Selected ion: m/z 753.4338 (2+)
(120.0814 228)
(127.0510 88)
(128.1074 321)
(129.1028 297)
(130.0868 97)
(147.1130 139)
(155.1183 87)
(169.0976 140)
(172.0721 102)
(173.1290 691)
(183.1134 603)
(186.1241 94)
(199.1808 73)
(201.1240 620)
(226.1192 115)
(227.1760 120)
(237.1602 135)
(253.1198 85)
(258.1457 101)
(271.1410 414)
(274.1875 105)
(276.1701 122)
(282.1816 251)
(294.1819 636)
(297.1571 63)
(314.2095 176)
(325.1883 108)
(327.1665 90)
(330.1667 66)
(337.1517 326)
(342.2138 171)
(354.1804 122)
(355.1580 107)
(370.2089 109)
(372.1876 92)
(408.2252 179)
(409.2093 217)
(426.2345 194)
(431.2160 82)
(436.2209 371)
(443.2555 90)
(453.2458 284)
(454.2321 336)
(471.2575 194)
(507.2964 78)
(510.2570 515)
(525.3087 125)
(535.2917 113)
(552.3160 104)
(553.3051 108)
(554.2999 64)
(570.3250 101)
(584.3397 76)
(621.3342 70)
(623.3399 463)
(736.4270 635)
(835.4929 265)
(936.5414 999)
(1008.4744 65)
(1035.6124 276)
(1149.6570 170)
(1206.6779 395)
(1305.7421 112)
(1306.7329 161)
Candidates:
- VTVGNVTVIITDFK [firm, 99%]
Theoretical neutral mass: 1504.8501 Da | Matched intensity: 73% | From protein: RING1 and YY1-binding protein (RYBP, Q8N488) | Location: 161-174 | Species: Homo sapiens | Observed mass: 1504.853 Da
Identified fragments: 147.11 y1+, 294.18 y2+, 409.21 y3+, 510.26 y4+, 623.34 y5+, 736.43 y6+, 835.49 y7+, 936.54 y8+, 1035.61 y9+, 1149.66 y10+, 1206.68 y11+, 1305.74 y12+, 201.12 b2+, 471.26 b5+, 570.33 b6+, 129.10 y1-H2O+, 130.09 y1-NH3+, 276.17 y2-H2O+, 183.11 b2-H2O+, 282.18 b3-H2O+, 453.25 b5-H2O+, 454.23 b5-NH3+, 552.32 b6-H2O+, 553.31 b6-NH3+, 173.13 a2+, 172.07 int. GN, 199.18 int. II-CO, 227.18 int. II, 258.15 int. TVG, 271.14 int. VGN, 314.21 int. TVI, 330.17 int. ITD, 370.21 int. VGNV, 372.19 int. TVGN, 120.08 immonium F

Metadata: In terms of species, the sample is from Homo sapiens. The technique used to fragment the peptides was HCD.